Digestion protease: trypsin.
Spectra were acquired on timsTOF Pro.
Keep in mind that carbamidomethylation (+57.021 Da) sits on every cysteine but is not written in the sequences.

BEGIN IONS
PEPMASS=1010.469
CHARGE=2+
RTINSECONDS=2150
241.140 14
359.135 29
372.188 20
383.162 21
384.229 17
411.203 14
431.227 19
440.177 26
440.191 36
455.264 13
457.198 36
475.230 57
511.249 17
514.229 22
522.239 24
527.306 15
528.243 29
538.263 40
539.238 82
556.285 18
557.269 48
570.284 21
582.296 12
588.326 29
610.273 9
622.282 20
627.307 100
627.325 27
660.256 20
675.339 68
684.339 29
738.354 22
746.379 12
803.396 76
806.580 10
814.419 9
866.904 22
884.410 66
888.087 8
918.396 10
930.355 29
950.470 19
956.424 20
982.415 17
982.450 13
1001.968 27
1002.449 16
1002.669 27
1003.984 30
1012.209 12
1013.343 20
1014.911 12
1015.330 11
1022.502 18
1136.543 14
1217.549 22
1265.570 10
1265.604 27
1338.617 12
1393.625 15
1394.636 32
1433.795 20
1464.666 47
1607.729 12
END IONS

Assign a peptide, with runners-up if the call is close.
VGDNAVAGAEDAFGASIGNER [99%]

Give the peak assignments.
internal SIGN 372.188, b5-NH3 440.177, b5 457.198, y4 475.230, y10(2+) 511.249, b6-H2O 538.263, b6-NH3 539.238, b7-NH3 610.273, b7 627.307, y6 675.339, b8 684.339, b9-NH3 738.354, y7 746.379, y8 803.396, b10 884.410, y9 950.470, b11-NH3 982.415, precursor-NH3(2+) 1001.968, y11 1136.543, b13 1217.549, y12 1265.570, y14 1393.625, y15 1464.666

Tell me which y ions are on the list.
y4, y6, y7, y8, y9, y10, y11, y12, y14 and y15.

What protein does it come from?
TonB-dependent receptor (CCNA_00700, A0A0H3C632), residues 28 to 48.

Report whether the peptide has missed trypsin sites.
None.

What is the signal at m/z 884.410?
The m/z 884.410 peak is b10, meaning the first 10 residues (VGDNAVAGAE), charge 1+.